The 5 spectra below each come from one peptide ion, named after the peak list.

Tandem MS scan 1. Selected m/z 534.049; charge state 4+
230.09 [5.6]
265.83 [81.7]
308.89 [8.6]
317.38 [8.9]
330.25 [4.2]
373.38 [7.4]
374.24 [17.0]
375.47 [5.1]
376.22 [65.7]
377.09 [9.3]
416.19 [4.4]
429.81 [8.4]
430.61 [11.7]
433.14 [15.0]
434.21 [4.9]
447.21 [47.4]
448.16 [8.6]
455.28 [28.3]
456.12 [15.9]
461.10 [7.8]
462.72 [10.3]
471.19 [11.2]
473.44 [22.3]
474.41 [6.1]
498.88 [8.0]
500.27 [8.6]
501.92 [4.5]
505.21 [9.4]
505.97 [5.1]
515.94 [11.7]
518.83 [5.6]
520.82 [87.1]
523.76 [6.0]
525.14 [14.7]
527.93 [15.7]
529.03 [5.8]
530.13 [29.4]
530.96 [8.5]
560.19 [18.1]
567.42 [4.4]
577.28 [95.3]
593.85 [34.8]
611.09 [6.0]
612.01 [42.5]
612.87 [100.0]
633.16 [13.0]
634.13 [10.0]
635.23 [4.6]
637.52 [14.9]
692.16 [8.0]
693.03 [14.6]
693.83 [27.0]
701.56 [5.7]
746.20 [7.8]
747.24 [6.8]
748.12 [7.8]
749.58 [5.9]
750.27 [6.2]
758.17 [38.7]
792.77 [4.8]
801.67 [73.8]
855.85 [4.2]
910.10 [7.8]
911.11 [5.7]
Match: [TMT6plex]-AC[Carbamidomethyl]TALYYLSQLSPGK[TMT6plex] with an M+3 precursor, 0.95
Neutral mass: 2132.167 Da (M+3 peak); Stretches of unproven order: A1-C2, T3-A4, Y6-L8, Q10-S12
Peak labels:
230.09 [5.6] (?)
265.83 [81.7] (y3++)
308.89 [8.6] (?)
317.38 [8.9] (?)
330.25 [4.2] (?)
373.38 [7.4] (?)
374.24 [17.0] (?)
375.47 [5.1] (?)
376.22 [65.7] (y1)
377.09 [9.3] (y1 13C)
416.19 [4.4] (y2-NH3)
429.81 [8.4] (y6++)
430.61 [11.7] (?)
433.14 [15.0] (y2)
434.21 [4.9] (y2 13C)
447.21 [47.4] (?)
448.16 [8.6] (?)
455.28 [28.3] (?)
456.12 [15.9] (?)
461.10 [7.8] (b2)
462.72 [10.3] (?)
471.19 [11.2] (?)
473.44 [22.3] (y7++)
474.41 [6.1] (?)
498.88 [8.0] (?)
500.27 [8.6] (?)
501.92 [4.5] (?)
505.21 [9.4] (?)
505.97 [5.1] (?)
515.94 [11.7] (?)
518.83 [5.6] (?)
520.82 [87.1] (?)
523.76 [6.0] (?)
525.14 [14.7] (?)
527.93 [15.7] (b7-H2O++)
529.03 [5.8] (?)
530.13 [29.4] (y3)
530.96 [8.5] (y3 13C)
560.19 [18.1] (?)
567.42 [4.4] (?)
577.28 [95.3] (?)
593.85 [34.8] (?)
611.09 [6.0] (?)
612.01 [42.5] (?)
612.87 [100.0] (?)
633.16 [13.0] (b4)
634.13 [10.0] (?)
635.23 [4.6] (?)
637.52 [14.9] (?)
692.16 [8.0] (?)
693.03 [14.6] (y10++)
693.83 [27.0] (?)
701.56 [5.7] (?)
746.20 [7.8] (b5)
747.24 [6.8] (?)
748.12 [7.8] (?)
749.58 [5.9] (y11++)
750.27 [6.2] (?)
758.17 [38.7] (?)
792.77 [4.8] (?)
801.67 [73.8] (?)
855.85 [4.2] (?)
910.10 [7.8] (?)
911.11 [5.7] (?)

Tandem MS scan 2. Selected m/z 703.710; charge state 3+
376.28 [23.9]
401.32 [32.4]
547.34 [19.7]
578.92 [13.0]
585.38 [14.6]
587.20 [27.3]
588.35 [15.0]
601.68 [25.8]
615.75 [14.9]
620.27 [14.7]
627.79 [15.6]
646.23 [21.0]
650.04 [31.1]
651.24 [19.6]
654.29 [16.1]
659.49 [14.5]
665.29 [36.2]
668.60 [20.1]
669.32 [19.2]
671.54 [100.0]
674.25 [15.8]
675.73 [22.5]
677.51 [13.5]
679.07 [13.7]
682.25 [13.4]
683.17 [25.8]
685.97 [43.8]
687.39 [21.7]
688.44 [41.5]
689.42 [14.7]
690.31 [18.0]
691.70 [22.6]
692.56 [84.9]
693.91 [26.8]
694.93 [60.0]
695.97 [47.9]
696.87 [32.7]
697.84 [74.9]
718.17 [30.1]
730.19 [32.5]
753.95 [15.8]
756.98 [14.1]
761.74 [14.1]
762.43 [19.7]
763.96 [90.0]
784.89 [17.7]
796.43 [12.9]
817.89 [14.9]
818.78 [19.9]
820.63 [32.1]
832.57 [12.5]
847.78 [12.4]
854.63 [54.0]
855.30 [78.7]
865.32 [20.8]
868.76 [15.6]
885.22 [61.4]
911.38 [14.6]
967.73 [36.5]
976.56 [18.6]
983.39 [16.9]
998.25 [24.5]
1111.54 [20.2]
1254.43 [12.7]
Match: [TMT6plex]-PC[Carbamidomethyl]PSTLLQQHMADLLR, 0.99
Neutral mass: 2108.108 Da; Stretches of unproven order: P1-T5, A12-D13
Peak labels:
376.28 [23.9] (?)
401.32 [32.4] (y3)
547.34 [19.7] (?)
578.92 [13.0] (?)
585.38 [14.6] (?)
587.20 [27.3] (y5)
588.35 [15.0] (?)
601.68 [25.8] (?)
615.75 [14.9] (?)
620.27 [14.7] (?)
627.79 [15.6] (b9++)
646.23 [21.0] (?)
650.04 [31.1] (?)
651.24 [19.6] (?)
654.29 [16.1] (?)
659.49 [14.5] (?)
665.29 [36.2] (?)
668.60 [20.1] (?)
669.32 [19.2] (y11++)
671.54 [100.0] (?)
674.25 [15.8] (?)
675.73 [22.5] (?)
677.51 [13.5] (?)
679.07 [13.7] (?)
682.25 [13.4] (?)
683.17 [25.8] (?)
685.97 [43.8] (?)
687.39 [21.7] (b10-H2O++)
688.44 [41.5] (?)
689.42 [14.7] (?)
690.31 [18.0] (?)
691.70 [22.6] (?)
692.56 [84.9] (?)
693.91 [26.8] (?)
694.93 [60.0] (?)
695.97 [47.9] (?)
696.87 [32.7] (?)
697.84 [74.9] (precursor-H2O+++)
718.17 [30.1] (y6)
730.19 [32.5] (?)
753.95 [15.8] (?)
756.98 [14.1] (?)
761.74 [14.1] (b11++)
762.43 [19.7] (?)
763.96 [90.0] (?)
784.89 [17.7] (?)
796.43 [12.9] (?)
817.89 [14.9] (?)
818.78 [19.9] (?)
820.63 [32.1] (?)
832.57 [12.5] (?)
847.78 [12.4] (?)
854.63 [54.0] (b13++)
855.30 [78.7] (y7)
865.32 [20.8] (?)
868.76 [15.6] (?)
885.22 [61.4] (b6)
911.38 [14.6] (b14++)
967.73 [36.5] (b15++)
976.56 [18.6] (?)
983.39 [16.9] (y8)
998.25 [24.5] (b7)
1111.54 [20.2] (y9)
1254.43 [12.7] (b9)

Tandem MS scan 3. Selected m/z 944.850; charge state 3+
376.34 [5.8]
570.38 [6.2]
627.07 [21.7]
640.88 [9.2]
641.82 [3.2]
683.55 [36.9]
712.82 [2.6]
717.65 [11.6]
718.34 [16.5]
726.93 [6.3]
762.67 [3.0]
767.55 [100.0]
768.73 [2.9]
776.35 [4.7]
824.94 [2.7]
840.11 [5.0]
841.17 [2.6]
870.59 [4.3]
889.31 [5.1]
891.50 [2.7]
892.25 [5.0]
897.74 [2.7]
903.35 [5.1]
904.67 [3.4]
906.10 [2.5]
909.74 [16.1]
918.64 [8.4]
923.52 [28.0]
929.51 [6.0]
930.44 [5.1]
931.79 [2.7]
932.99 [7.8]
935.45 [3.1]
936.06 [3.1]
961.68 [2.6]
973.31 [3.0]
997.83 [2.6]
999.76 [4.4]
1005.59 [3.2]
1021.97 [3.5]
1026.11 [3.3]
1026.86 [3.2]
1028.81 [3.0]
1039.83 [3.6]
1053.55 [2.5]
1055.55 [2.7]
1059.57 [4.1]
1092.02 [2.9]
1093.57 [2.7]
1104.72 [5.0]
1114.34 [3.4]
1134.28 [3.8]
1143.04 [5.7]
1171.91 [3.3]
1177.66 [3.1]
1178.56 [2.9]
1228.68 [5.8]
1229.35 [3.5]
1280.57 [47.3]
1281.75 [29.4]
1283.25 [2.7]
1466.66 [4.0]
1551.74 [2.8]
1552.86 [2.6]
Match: [TMT6plex]-TPENLHAFLISVPGSFAESGATK[TMT6plex] with an M+1 precursor, 0.99
Neutral mass: 2831.528 Da (M+1 peak); Stretches of unproven order: T1-L9, G14-T22
Peak labels:
376.34 [5.8] (y1)
570.38 [6.2] (?)
627.07 [21.7] (b9++)
640.88 [9.2] (y11++)
641.82 [3.2] (?)
683.55 [36.9] (b10++ or y18+++)
712.82 [2.6] (?)
717.65 [11.6] (b11-H2O++)
718.34 [16.5] (?)
726.93 [6.3] (b11++)
762.67 [3.0] (?)
767.55 [100.0] (b12-H2O++)
768.73 [2.9] (?)
776.35 [4.7] (b12++)
824.94 [2.7] (b13++)
840.11 [5.0] (?)
841.17 [2.6] (?)
870.59 [4.3] (?)
889.31 [5.1] (?)
891.50 [2.7] (?)
892.25 [5.0] (?)
897.74 [2.7] (?)
903.35 [5.1] (b6-H2O)
904.67 [3.4] (?)
906.10 [2.5] (?)
909.74 [16.1] (?)
918.64 [8.4] (?)
923.52 [28.0] (?)
929.51 [6.0] (?)
930.44 [5.1] (?)
931.79 [2.7] (?)
932.99 [7.8] (?)
935.45 [3.1] (?)
936.06 [3.1] (?)
961.68 [2.6] (?)
973.31 [3.0] (?)
997.83 [2.6] (?)
999.76 [4.4] (?)
1005.59 [3.2] (?)
1021.97 [3.5] (?)
1026.11 [3.3] (?)
1026.86 [3.2] (?)
1028.81 [3.0] (?)
1039.83 [3.6] (?)
1053.55 [2.5] (?)
1055.55 [2.7] (?)
1059.57 [4.1] (?)
1092.02 [2.9] (?)
1093.57 [2.7] (?)
1104.72 [5.0] (?)
1114.34 [3.4] (?)
1134.28 [3.8] (?)
1143.04 [5.7] (?)
1171.91 [3.3] (?)
1177.66 [3.1] (?)
1178.56 [2.9] (?)
1228.68 [5.8] (b22++)
1229.35 [3.5] (?)
1280.57 [47.3] (y11)
1281.75 [29.4] (y11 13C)
1283.25 [2.7] (?)
1466.66 [4.0] (y13)
1551.74 [2.8] (b12)
1552.86 [2.6] (b12 13C)

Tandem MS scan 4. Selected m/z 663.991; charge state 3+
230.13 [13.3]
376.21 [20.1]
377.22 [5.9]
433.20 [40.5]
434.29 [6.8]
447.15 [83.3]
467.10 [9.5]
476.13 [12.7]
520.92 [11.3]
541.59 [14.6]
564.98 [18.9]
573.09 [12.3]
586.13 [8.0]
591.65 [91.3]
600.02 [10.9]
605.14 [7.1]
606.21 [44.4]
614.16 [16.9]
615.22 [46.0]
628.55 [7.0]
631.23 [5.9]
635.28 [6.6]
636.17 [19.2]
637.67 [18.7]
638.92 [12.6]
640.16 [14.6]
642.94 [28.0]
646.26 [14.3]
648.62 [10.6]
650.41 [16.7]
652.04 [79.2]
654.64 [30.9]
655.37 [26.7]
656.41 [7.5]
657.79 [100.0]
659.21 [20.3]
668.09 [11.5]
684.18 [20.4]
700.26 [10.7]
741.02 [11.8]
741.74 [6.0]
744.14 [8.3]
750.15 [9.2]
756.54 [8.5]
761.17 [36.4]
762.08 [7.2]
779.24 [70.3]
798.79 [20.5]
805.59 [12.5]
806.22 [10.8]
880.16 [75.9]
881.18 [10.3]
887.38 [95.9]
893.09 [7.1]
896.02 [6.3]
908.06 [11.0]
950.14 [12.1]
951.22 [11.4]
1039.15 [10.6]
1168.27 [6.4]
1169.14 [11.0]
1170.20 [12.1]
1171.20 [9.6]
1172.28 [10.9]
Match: VVYENGVFMC[Carbamidomethyl]AEGTGK[TMT6plex], 0.99
Neutral mass: 1988.951 Da; Stretches of unproven order: V1-N5, G6-V7, M9-A11, G13-T14
Peak labels:
230.13 [13.3] (?)
376.21 [20.1] (y1)
377.22 [5.9] (y1 13C)
433.20 [40.5] (y2)
434.29 [6.8] (y2 13C)
447.15 [83.3] (?)
467.10 [9.5] (?)
476.13 [12.7] (?)
520.92 [11.3] (?)
541.59 [14.6] (y8++)
564.98 [18.9] (?)
573.09 [12.3] (?)
586.13 [8.0] (?)
591.65 [91.3] (?)
600.02 [10.9] (?)
605.14 [7.1] (b5)
606.21 [44.4] (?)
614.16 [16.9] (?)
615.22 [46.0] (y9++)
628.55 [7.0] (?)
631.23 [5.9] (?)
635.28 [6.6] (?)
636.17 [19.2] (b11++)
637.67 [18.7] (?)
638.92 [12.6] (?)
640.16 [14.6] (?)
642.94 [28.0] (?)
646.26 [14.3] (?)
648.62 [10.6] (?)
650.41 [16.7] (?)
652.04 [79.2] (?)
654.64 [30.9] (?)
655.37 [26.7] (?)
656.41 [7.5] (?)
657.79 [100.0] (precursor-H2O+++)
659.21 [20.3] (?)
668.09 [11.5] (?)
684.18 [20.4] (?)
700.26 [10.7] (b12++)
741.02 [11.8] (?)
741.74 [6.0] (?)
744.14 [8.3] (?)
750.15 [9.2] (?)
756.54 [8.5] (?)
761.17 [36.4] (b7)
762.08 [7.2] (b7 13C)
779.24 [70.3] (b14++)
798.79 [20.5] (b15-H2O++)
805.59 [12.5] (?)
806.22 [10.8] (?)
880.16 [75.9] (?)
881.18 [10.3] (?)
887.38 [95.9] (?)
893.09 [7.1] (?)
896.02 [6.3] (?)
908.06 [11.0] (?)
950.14 [12.1] (?)
951.22 [11.4] (?)
1039.15 [10.6] (?)
1168.27 [6.4] (?)
1169.14 [11.0] (?)
1170.20 [12.1] (?)
1171.20 [9.6] (?)
1172.28 [10.9] (?)

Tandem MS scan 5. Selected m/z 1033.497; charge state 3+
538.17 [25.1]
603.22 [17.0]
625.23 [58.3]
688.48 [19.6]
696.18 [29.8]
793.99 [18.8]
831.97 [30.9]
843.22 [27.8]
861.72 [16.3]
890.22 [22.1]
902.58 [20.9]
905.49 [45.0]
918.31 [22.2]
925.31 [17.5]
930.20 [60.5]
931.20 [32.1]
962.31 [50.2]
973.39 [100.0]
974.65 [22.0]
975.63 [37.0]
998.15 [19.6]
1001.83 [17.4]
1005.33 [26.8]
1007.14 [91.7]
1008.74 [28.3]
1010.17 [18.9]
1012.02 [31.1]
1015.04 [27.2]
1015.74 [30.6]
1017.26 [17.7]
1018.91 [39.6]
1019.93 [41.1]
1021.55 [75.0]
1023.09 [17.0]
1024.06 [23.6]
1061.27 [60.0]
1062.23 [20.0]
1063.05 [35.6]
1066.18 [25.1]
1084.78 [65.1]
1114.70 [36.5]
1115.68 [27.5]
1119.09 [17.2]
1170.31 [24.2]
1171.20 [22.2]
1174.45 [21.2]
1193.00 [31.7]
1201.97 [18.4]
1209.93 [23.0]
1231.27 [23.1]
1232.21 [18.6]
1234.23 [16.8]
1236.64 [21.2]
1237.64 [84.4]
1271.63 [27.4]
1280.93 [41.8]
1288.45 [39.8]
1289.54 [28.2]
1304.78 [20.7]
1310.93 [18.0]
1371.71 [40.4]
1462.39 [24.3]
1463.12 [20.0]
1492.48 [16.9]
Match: [TMT6plex]-ASSPNSTVSNNSTEGFGGIMSFASSLYR with an M+1 precursor, 0.90
Neutral mass: 3097.469 Da (M+1 peak); Stretches of unproven order: A1-V8, N10-S12, T13-E14, F16-I19, S25-R28
Peak labels:
538.17 [25.1] (y4)
603.22 [17.0] (?)
625.23 [58.3] (y5)
688.48 [19.6] (?)
696.18 [29.8] (y6)
793.99 [18.8] (?)
831.97 [30.9] (b15++)
843.22 [27.8] (y7)
861.72 [16.3] (y16++)
890.22 [22.1] (?)
902.58 [20.9] (?)
905.49 [45.0] (y17++ or b16++)
918.31 [22.2] (?)
925.31 [17.5] (?)
930.20 [60.5] (y8)
931.20 [32.1] (y8 13C)
962.31 [50.2] (y18++ or b18++)
973.39 [100.0] (b8)
974.65 [22.0] (?)
975.63 [37.0] (?)
998.15 [19.6] (?)
1001.83 [17.4] (?)
1005.33 [26.8] (?)
1007.14 [91.7] (?)
1008.74 [28.3] (?)
1010.17 [18.9] (?)
1012.02 [31.1] (?)
1015.04 [27.2] (?)
1015.74 [30.6] (?)
1017.26 [17.7] (?)
1018.91 [39.6] (b19++)
1019.93 [41.1] (y19++)
1021.55 [75.0] (?)
1023.09 [17.0] (?)
1024.06 [23.6] (?)
1061.27 [60.0] (y9)
1062.23 [20.0] (y9 13C)
1063.05 [35.6] (y20++)
1066.18 [25.1] (?)
1084.78 [65.1] (b20++)
1114.70 [36.5] (?)
1115.68 [27.5] (?)
1119.09 [17.2] (b21-H2O++)
1170.31 [24.2] (?)
1171.20 [22.2] (?)
1174.45 [21.2] (y10 or b10)
1193.00 [31.7] (?)
1201.97 [18.4] (?)
1209.93 [23.0] (?)
1231.27 [23.1] (?)
1232.21 [18.6] (?)
1234.23 [16.8] (?)
1236.64 [21.2] (?)
1237.64 [84.4] (?)
1271.63 [27.4] (b24-H2O++)
1280.93 [41.8] (b24++)
1288.45 [39.8] (y12 or b11)
1289.54 [28.2] (?)
1304.78 [20.7] (?)
1310.93 [18.0] (?)
1371.71 [40.4] (b26-H2O++)
1462.39 [24.3] (?)
1463.12 [20.0] (?)
1492.48 [16.9] (y14)

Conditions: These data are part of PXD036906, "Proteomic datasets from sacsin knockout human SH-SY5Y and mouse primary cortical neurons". Organism: Mus musculus. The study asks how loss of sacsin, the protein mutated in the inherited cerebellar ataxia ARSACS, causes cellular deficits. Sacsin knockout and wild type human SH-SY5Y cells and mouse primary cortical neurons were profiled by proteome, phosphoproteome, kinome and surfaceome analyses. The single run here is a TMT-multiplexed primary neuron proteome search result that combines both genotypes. The digest was prepared with trypsin. MS2 fragmentation method: CID. Expect fragment mass errors of up to 0.5 m/z.